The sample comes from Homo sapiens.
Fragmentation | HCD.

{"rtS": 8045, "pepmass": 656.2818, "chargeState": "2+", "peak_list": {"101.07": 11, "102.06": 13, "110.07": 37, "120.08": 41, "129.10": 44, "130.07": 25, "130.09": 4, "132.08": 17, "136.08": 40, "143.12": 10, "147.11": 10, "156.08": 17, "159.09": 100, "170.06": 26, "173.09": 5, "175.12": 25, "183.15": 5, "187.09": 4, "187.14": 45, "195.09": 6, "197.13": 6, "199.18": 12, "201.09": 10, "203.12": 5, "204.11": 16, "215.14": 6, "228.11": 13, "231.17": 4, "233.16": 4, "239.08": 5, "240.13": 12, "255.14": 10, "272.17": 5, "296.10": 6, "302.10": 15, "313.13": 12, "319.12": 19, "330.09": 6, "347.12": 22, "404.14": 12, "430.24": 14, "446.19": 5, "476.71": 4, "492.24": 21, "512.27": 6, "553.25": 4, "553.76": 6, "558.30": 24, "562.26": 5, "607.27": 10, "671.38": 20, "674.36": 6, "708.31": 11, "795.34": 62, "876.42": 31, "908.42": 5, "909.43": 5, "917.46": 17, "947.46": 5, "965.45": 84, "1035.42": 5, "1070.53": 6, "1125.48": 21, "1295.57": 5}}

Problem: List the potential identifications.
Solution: WC(cam)GISTDMWR
Match probability: 90%
Not ruled out: -

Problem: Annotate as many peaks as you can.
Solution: y1 = 175.12 | y3 = 492.24 | y4 = 607.27 | y5 = 708.31 | y6 = 795.34 | y7 = 908.42 | y8 = 965.45 | y9 = 1125.48 | b2 = 347.12 | b3 = 404.14 | a2 = 319.12 | imm W = 159.09 | y7 M+1 = 909.43

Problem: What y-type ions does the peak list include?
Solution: y1, y3, y4, y5, y6, y7, y8 and y9.

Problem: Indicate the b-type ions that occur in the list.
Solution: b2 and b3.

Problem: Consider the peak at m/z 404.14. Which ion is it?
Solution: m/z 404.14, ion b3, the first 3 residues (WCG), charge 1+.